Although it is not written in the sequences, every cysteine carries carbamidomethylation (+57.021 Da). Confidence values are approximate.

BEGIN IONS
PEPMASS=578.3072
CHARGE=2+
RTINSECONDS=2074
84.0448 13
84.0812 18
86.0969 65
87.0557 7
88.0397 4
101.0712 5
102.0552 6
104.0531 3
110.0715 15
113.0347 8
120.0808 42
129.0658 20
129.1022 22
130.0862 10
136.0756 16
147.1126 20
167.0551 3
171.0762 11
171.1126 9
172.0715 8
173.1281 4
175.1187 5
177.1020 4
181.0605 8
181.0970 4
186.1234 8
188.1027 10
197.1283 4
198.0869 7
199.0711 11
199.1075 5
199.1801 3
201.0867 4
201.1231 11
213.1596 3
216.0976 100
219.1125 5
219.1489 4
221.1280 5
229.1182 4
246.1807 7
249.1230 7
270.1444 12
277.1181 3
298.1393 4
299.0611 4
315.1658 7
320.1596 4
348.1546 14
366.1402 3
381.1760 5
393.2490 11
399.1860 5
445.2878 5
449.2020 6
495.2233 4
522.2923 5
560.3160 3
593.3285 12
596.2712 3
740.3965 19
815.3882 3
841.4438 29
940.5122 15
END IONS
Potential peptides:
- TNVTFAEFVK 0.99
Modifications: none | Calculated mass: 1154.5972 Da | Bonds covered: 8 of 9 | Species: Roseburia intestinalis | Observed mass: 1154.600 Da | Order not shown by the fragments: T1-N2
Fragment assignments: 147.1126 y1 +K; 246.1807 y2 +V; 393.2490 y3 +F; 522.2923 y4 +E; 593.3285 y5 +A; 740.3965 y6 +F; 841.4438 y7 +T; 940.5122 y8 +V; 216.0976 b2 +TN; 315.1658 b3 +V; 129.1022 y1-H2O; 130.0862 y1-NH3; 198.0869 b2-H2O; 199.0711 b2-NH3; 298.1393 b3-NH3; 399.1860 b4-NH3; 188.1027 a2; 173.1281 int. VT-CO; 201.0867 int. AE; 201.1231 int. VT; 219.1125 int. FA; 221.1280 int. TF-CO; 249.1230 int. TF; 277.1181 int. EF; 320.1596 int. TFA; 348.1546 int. FAE; 449.2020 int. TFAE; 495.2233 int. FAEF; 84.0448 imm. E-H2O; 84.0812 imm. K-NH3; 87.0557 imm. N; 102.0552 imm. E; 120.0808 imm. F

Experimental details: Taxonomy: Roseburia intestinalis L1-82. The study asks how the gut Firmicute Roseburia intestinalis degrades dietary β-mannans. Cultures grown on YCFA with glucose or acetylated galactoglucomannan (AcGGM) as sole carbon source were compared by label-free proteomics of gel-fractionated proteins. Conditions of this sample: strain: L1-82; genome: PRJNA30005; medium: YCFA with 0.5% glucose; time: mid-exponential phase. Cleavage enzyme: trypsin. Acquisition details: instrument Q Exactive, fragmentation HCD.